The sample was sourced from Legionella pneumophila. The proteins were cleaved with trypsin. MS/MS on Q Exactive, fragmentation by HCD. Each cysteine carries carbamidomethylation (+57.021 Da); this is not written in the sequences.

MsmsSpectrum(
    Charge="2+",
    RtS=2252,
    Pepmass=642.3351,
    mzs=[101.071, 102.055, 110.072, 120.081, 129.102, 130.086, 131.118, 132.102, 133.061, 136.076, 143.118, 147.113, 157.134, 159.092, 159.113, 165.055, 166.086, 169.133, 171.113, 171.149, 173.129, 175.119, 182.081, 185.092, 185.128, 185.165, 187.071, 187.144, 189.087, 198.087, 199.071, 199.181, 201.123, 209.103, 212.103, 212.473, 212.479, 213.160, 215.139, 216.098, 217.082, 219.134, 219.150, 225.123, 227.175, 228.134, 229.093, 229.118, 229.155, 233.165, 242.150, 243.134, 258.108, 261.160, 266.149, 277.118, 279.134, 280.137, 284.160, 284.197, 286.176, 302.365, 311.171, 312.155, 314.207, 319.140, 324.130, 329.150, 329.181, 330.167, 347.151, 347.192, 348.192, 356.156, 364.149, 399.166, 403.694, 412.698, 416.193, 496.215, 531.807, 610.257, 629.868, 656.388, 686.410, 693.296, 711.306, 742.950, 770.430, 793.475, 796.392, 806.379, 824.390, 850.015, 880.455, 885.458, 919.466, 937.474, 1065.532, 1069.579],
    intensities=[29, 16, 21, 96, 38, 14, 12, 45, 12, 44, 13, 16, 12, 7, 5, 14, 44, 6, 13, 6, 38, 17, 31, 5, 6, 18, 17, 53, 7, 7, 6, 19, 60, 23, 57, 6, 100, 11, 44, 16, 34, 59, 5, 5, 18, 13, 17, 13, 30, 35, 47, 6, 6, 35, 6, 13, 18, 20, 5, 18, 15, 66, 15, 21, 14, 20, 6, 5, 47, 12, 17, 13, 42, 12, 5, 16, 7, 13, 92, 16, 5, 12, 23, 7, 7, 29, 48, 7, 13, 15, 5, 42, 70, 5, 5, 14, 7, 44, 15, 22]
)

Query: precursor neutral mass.
1282.656 Da = 2 × (m/z − 1.00728).

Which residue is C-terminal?
Leucine or isoleucine, symbol L/I.

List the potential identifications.
AHDTANTLLQSL (firm, 99%)

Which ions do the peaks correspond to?
b8 (824.390) | y2-H2O (201.123) | y2 (219.134) | b7 (711.306) | y3-H2O (329.181) | y1 (132.102) | b9 (937.474) | b8-H2O (806.379) | immonium Q (101.071) | b7-H2O (693.296) | b2 (209.103) | immonium H (110.072) | b7-H2O++ (347.151) | b5 (496.215) | b10 (1065.532) | b8++ (412.698) | y3 (347.192) | y3-NH3 (330.167) | b6 (610.257) | b7++ (356.156) | b9-H2O (919.466) | b8-H2O++ (403.694) | b3 (324.130) | a8 (796.392)